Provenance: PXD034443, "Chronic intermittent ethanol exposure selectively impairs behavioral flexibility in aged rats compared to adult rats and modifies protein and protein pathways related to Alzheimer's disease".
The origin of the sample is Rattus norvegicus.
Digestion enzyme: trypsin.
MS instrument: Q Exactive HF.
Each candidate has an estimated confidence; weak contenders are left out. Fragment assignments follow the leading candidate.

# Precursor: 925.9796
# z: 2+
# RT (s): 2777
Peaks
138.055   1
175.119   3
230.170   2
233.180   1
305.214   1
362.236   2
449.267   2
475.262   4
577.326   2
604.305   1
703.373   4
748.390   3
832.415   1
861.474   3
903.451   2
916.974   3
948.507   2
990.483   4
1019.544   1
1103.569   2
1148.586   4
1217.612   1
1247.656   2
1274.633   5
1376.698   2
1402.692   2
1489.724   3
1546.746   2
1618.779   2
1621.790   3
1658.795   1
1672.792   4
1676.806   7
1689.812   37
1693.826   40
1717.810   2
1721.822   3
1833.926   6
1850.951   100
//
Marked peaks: 175.119 is y1 +R; 475.262 is y4 +QAT; 604.305 is y5 +E; 703.373 is y6 +V; 832.415 is y7 +E; 903.451 is y8 +A; 990.483 is y9 +S; 1103.569 is y10 +L; 1217.612 is y11 +N; 1274.633 is y12 +G; 1402.692 is y13 +Q; 1489.724 is y14 +S; 362.236 is b1 +[TMTpro]-G; 449.267 is b2 +S; 577.326 is b3 +Q; 748.390 is b5 +GN; 861.474 is b6 +L; 948.507 is b7 +S; 1019.544 is b8 +A; 1148.586 is b9 +E; 1247.656 is b10 +V; 1376.698 is b11 +E; 916.974 is precursor-H2O 2+; 1850.951 is precursor; 305.214 is intact tag
Call: [TMTpro]-GSQGNLSAEVEQATR (confident)
Chemical formula: C69[13C]7H128N22[15N]2O29; Calculated mass: 1849.9455 Da; Error: -0.4 ppm; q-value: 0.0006; Measured neutral mass: 1849.945 Da